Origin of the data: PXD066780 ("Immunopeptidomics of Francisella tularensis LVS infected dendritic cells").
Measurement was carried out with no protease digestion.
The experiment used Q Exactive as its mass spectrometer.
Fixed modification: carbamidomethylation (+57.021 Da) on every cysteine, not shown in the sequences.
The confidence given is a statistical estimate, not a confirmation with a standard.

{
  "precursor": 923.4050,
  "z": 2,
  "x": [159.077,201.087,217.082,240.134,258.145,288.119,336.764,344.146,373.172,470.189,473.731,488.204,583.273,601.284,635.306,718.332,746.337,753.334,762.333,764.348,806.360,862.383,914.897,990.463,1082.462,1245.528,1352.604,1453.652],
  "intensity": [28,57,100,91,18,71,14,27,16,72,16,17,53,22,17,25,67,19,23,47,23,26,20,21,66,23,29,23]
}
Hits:
- EKDDLYKDSSGNTSAES - 0.99
Elemental formula: C74H116N20O35
Mass error: +2.3 ppm
Share of listed intensity explained: 91%
Backbone bonds with an ion: 8 of 16
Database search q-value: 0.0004
Measured neutral mass: 1844.795 Da
Stretches of unproven order: E1-K2, K7-N12, S14-A15, E16-S17
Assignments: 159.077 internal SA, 201.087 internal AE, 217.082 y2-H2O+, 240.134 b2-H2O+, 258.145 b2+, 288.119 y3-H2O+, 344.146 internal DDL, 373.172 b3+, 470.189 b4-H2O+, 488.204 b4+, 583.273 b5-H2O+, 601.284 b5+, 718.332 b13-H2O++, 746.337 b6-H2O+, 762.333 b14-NH3++, 764.348 b6+, 806.360 b15++, 862.383 b16-NH3++, 914.897 p-NH3++, 1082.462 y11+, 1245.528 y12+, 1352.604 b12+, 1453.652 b13+